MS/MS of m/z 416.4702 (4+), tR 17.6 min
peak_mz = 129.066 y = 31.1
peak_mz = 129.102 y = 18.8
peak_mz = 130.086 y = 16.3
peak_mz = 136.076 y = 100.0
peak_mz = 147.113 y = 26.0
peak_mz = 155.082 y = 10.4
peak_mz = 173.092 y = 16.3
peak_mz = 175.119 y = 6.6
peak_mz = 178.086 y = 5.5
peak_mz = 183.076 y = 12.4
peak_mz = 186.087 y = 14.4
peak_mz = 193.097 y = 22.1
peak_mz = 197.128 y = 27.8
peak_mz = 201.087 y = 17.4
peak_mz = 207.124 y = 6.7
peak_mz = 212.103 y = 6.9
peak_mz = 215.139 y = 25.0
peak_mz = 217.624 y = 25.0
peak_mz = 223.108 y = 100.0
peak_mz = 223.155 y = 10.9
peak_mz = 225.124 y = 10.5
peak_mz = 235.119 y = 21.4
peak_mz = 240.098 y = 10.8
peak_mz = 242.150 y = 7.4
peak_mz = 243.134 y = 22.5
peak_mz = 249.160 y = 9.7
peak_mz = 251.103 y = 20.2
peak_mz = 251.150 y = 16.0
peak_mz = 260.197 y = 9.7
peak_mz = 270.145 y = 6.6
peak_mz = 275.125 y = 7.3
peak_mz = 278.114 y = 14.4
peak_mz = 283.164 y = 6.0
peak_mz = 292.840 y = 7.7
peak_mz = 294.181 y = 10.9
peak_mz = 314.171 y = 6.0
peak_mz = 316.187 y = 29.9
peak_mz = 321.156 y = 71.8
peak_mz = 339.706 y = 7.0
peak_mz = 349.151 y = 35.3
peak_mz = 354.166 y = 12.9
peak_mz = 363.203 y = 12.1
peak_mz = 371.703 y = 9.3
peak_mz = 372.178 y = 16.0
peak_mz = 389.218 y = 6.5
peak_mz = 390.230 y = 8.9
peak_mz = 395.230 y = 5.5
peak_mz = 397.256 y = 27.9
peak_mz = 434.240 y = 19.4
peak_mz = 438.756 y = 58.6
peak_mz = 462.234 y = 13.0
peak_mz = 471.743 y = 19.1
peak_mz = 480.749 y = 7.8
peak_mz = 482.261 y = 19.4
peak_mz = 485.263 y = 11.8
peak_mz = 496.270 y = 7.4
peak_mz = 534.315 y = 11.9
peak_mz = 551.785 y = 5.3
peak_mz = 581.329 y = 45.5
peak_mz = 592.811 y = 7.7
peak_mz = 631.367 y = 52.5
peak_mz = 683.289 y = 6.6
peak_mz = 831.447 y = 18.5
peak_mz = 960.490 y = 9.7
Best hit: AGGYIQIEAEPHHIK
Est. probability: 0.99
PTMs: none
Molecular formula: C75H115N21O22
Intensity explained: 48%
Cleavages seen: 11 of 14
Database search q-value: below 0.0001
Fragment matches:
129.07 → b2
129.10 → y1-H2O
130.09 → y1-NH3
136.08 → imm. Y
147.11 → y1
186.09 → b3
260.20 → y2
278.11 → int GGY
314.17 → int IEA
316.19 → y5 2+
321.16 → a4
349.15 → b4
371.70 → y6-H2O 2+
372.18 → int PHH
397.26 → y3
434.24 → a5
462.23 → b5
471.74 → y8-H2O 2+
480.75 → y8 2+
485.26 → int PHHI
534.32 → y4
592.81 → y10-NH3 2+
631.37 → y5
831.45 → y7
960.49 → y8

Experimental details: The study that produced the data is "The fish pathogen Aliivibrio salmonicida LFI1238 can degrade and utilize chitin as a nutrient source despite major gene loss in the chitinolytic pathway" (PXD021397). The sample originates from Aliivibrio salmonicida LFI1238. Sample conditions: strain: LFI1238; medium: minimal medium with 1% beta-chitin as sole carbon source; time: mid-exponential phase. Peptides were generated by digestion with trypsin. These are HCD spectra acquired on Q Exactive.